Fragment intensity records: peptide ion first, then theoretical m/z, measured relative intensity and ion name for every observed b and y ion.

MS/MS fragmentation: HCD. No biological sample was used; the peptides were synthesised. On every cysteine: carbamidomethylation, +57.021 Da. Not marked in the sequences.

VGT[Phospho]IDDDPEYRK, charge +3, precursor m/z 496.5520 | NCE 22
-----
147.11 / 110 = y1
157.10 / 100 = b2
338.11 / 70 = b3
346.69 / 999 = y5^2
404.20 / 70 = y6^2
461.72 / 80 = y7^2
466.28 / 70 = y3
519.23 / 260 = y8^2
575.77 / 190 = y9^2
595.32 / 40 = y4
666.28 / 60 = y10^2
681.25 / 40 = b6
692.37 / 80 = y5
694.79 / 330 = y11^2
796.28 / 190 = b7
-----

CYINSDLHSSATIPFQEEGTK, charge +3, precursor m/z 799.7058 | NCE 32
-----
147.11 / 100 = y1
305.18 / 110 = y3
324.10 / 380 = b2
434.22 / 80 = y4
437.19 / 120 = b3
468.23 / 220 = y8^2
502.22 / 40 = b8^2
563.27 / 80 = y5
675.29 / 30 = b12^2
691.33 / 110 = y6
766.37 / 80 = y14^2
838.39 / 130 = y7
935.45 / 999 = y8
980.97 / 40 = y18^2
1037.51 / 110 = y19^2
1048.53 / 40 = y9
1149.58 / 100 = y10
1220.62 / 30 = y11
1307.65 / 70 = y12
1394.68 / 110 = y13
-----

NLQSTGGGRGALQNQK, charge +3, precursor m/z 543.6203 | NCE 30
-----
147.11 / 40 = y1
228.13 / 160 = b2
275.17 / 20 = y2
356.19 / 80 = b3
389.21 / 50 = y3
443.22 / 20 = b4
486.27 / 10 = y9^2
500.25 / 30 = b11^2
514.78 / 30 = y10^2
517.27 / 20 = y4
543.29 / 280 = y11^2
556.79 / 20 = b12^2
593.82 / 200 = y12^2
630.36 / 20 = y5
637.33 / 909 = y13^2
701.36 / 999 = y14^2
757.91 / 30 = y15^2
758.42 / 50 = y7
1085.58 / 10 = y11
-----

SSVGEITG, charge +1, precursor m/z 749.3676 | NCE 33
-----
175.07 / 190 = b2
177.09 / 370 = y2
274.14 / 200 = b3
290.17 / 160 = y3
331.16 / 579 = b4
460.20 / 999 = b5
573.29 / 170 = b6
674.34 / 50 = b7
-----

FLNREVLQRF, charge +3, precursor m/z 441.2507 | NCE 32
-----
166.09 / 70 = y1
261.16 / 30 = b2
322.19 / 40 = y2
330.68 / 20 = b5^2
450.25 / 190 = y3
474.27 / 40 = y7^2
531.30 / 989 = b4
563.33 / 260 = y4
578.83 / 50 = b9^2
587.84 / 999 = y9^2
660.35 / 100 = b5
662.40 / 70 = y5
759.41 / 40 = b6
791.44 / 70 = y6
-----

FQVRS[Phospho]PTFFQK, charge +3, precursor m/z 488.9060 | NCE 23
-----
147.11 / 60 = y1
275.17 / 20 = y2
276.13 / 280 = b2
285.16 / 20 = y4^2
349.65 / 70 = b5^2
375.20 / 30 = b3
384.21 / 100 = y6^2
422.24 / 70 = y3
448.70 / 20 = b7^2
522.24 / 20 = b8^2
545.76 / 140 = y8^2
569.31 / 130 = y4
595.29 / 999 = y9^2
659.32 / 150 = y10^2
670.36 / 20 = y5
698.30 / 30 = b5
767.41 / 120 = y6
1043.47 / 20 = b8
-----